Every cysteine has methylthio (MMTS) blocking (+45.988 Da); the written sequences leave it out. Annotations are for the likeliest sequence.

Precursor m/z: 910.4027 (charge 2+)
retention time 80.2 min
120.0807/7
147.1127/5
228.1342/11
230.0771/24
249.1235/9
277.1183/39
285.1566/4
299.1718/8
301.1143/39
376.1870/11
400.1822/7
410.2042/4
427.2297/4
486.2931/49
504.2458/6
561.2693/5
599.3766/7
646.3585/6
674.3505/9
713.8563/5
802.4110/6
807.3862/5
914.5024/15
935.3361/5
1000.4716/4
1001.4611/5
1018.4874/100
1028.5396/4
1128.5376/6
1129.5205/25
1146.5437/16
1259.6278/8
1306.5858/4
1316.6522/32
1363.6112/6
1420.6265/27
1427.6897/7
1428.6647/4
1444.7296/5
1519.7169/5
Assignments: 147.1127 -> y1, 486.2931 -> y4, 599.3766 -> y5, 914.5024 -> y8, 1028.5396 -> y9, 1306.5858 -> y11, 1363.6112 -> y12, 1420.6265 -> y13, 230.0771 -> b2, 301.1143 -> b3, 400.1822 -> b4, 228.1342 -> AVG internal, 285.1566 -> AVGG internal
Candidate: NDAVGGCENPSMIPIEK (0.99)
Modified residues: only the fixed ones | Chemical formula: C74H122N20O27S3 | Calculated monoisotopic mass: 1818.7950 Da | Matched intensity: 37% | Organism: Rattus norvegicus | Precursor neutral mass: 1818.791 Da

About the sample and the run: The sample was prepared from Rattus norvegicus. Sample conditions: strain: BXH6 recombinant inbred; material: liver; genotype: Tuft1 nonsense mutant. The peptides result from digestion with trypsin. Data were collected with HCD fragmentation on Orbitrap Exploris 480.